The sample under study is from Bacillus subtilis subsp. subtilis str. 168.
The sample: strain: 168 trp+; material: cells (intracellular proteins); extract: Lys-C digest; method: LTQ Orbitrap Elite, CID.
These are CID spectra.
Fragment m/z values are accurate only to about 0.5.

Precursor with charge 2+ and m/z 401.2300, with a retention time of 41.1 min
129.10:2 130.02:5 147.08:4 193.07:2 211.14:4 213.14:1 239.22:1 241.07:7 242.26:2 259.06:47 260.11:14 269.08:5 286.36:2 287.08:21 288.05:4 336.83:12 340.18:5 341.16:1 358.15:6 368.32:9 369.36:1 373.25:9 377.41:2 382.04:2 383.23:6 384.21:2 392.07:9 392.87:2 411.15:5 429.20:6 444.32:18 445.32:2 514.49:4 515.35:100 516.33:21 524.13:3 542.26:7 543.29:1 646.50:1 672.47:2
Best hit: [+26.0157]-EMAAILK
P(correct): 65%
Ions assigned: 130.02 [y1-17]; 147.08 [y1]; 259.06 [a2]; 269.08 [b2-18]; 287.08 [b2]; 340.18 [b3-18]; 358.15 [b3]; 373.25 [y3]; 392.07 [precursor-18^2+]; 411.15 [b4-18]; 429.20 [b4]; 444.32 [y4]; 445.32 [y4 isotope]; 515.35 [y5]; 516.33 [y5 isotope]; 542.26 [b5]; 543.29 [b5 isotope]